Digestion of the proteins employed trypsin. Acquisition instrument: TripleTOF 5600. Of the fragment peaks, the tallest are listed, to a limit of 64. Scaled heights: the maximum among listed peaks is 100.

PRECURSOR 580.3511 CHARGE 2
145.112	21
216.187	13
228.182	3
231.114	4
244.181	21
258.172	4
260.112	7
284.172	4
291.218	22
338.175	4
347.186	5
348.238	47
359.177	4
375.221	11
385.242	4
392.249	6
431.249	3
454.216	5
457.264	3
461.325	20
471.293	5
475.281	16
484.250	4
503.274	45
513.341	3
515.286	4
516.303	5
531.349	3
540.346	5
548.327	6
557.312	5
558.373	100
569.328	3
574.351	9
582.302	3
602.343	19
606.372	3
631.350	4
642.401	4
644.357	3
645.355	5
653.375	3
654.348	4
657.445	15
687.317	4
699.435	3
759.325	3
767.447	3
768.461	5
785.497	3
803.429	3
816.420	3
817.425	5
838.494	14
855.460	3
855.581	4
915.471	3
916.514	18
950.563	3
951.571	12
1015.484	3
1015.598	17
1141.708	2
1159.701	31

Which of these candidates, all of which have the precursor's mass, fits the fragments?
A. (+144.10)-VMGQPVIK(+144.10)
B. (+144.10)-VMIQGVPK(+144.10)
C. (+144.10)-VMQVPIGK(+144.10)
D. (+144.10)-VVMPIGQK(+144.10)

The answer is C. b and y ions matched: 4 for A, 4 for B, 10 for C and 2 for D.

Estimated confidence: 99%
Labelled peaks: 558.373 is y4 | 348.238 is y2 | 503.274 is b3 | 291.218 is y1 | 244.181 is b1 | 461.325 is y3 | 602.343 is b4 | 475.281 is a3 | 657.445 is y5 | 216.187 is a1 | 375.221 is b2 | 574.351 is a4 | 768.461 is y6-NH3 | 359.177 is internal MQV | 785.497 is y6